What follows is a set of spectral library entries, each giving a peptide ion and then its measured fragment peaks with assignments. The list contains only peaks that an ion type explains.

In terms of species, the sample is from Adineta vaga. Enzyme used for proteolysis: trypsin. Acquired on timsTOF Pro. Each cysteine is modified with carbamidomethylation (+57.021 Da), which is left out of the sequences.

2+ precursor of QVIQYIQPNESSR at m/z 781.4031
```
[689.320,100] <y6>
[817.381,51] <y7>
[930.463,47] <y8>
[1093.529,39] <y9>
[615.315,25] <b5-NH3>
[632.344,24] <b5>
[1222.588,21] <y10 M+1>
[1221.581,19] <y10>
[745.426,17] <b6>
[873.486,16] <b7>
[341.220,16] <b3>
[1334.671,15] <y11>
[452.250,13] <b4-NH3>
[800.356,13] <y7-NH3>
[1204.563,10] <y10-NH3>
[728.400,10] <b6-NH3>
[405.215,8] <internal IQY>
[469.273,8] <b4>
[228.132,7] <b2>
[324.190,7] <b3-NH3>
[533.269,7] <internal QYIQ>
[799.373,7] <y7-H2O>
[451.271,6] <b4-H2O>
[602.792,6] <y10-NH3++>
[518.298,6] <internal IQYI>
[667.843,6] <y11++>
[855.465,5] <b7-H2O>
[1076.504,5] <y9-NH3>
```
Confidence in the match: 99%

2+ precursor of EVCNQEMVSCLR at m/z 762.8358
```
[535.266,100] <y4>
[894.419,61] <y7>
[634.334,56] <y5>
[1136.522,31] <y9>
[1022.475,30] <y8>
[1279.526,28] <y10-NH3>
[648.777,27] <y10++>
[742.279,24] <b6-H2O>
[613.240,18] <b5-H2O>
[448.235,16] <y3>
[631.253,16] <b5>
[371.138,15] <b3-H2O>
[1296.545,12] <y10>
[754.327,12] <prec-NH3++>
[760.294,9] <b6>
[389.151,9] <b3>
[1119.492,8] <y9-NH3>
[503.191,8] <b4>
[891.333,8] <b7>
[874.319,7] <b7-NH3>
[876.407,6] <y7-H2O>
[502.212,6] <internal VCNQ>
```
Confidence in the match: 99%